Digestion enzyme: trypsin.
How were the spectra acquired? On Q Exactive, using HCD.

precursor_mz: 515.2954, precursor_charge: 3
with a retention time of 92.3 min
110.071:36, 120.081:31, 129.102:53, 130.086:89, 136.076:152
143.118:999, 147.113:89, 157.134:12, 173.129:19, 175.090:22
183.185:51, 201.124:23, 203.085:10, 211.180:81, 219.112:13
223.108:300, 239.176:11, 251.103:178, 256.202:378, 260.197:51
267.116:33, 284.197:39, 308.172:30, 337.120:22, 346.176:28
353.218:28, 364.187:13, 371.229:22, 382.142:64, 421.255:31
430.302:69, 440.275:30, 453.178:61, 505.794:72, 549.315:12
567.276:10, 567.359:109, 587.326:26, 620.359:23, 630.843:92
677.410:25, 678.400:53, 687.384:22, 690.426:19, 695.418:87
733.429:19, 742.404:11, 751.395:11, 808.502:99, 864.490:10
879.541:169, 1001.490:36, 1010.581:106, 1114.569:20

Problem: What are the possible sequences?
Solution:
1. [+57.0215]-IISYMAIQHGLIK (fairly confident, 90%)

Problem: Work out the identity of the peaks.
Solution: {"y1": 147.11, "y2": 260.20, "y4": 430.30, "y5": 567.36, "y6": 695.42, "y7": 808.50, "y8": 879.54, "y8 2+": 440.28, "y9": 1010.58, "y9 2+": 505.79, "y10 2+": 587.33, "y11 2+": 630.84, "y12 2+": 687.38, "b2": 284.20, "b3": 371.23, "b9": 1114.57, "y1-H2O": 129.10, "y1-NH3": 130.09, "y6-NH3": 678.40, "b3-H2O": 353.22, "a1": 143.12, "a2": 256.20, "int IS-CO": 173.13, "int MA-CO": 175.09, "int IS": 201.12, "int MA": 203.09, "int SY-CO": 223.11, "int SY": 251.10, "int HGL": 308.17, "int ISY-H2O": 346.18, "int ISY": 364.19, "int SYM": 382.14, "int HGLI": 421.26, "int SYMA": 453.18, "imm(H)": 110.07, "imm(Y)": 136.08}

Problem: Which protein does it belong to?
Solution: Uncharacterized protein (NEMVEDRAFT_v1g248130, A7SYQ0), residues 74 to 86.

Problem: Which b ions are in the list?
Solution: b2, b3 and b9.

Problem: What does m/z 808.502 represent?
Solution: The peak at m/z 808.502 is y7: the last 7 residues (IQHGLIK), charge 1+.

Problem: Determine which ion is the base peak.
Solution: The peak at m/z 143.118 is the ion a1, which here means the first residue (I), charge 1+, minus CO.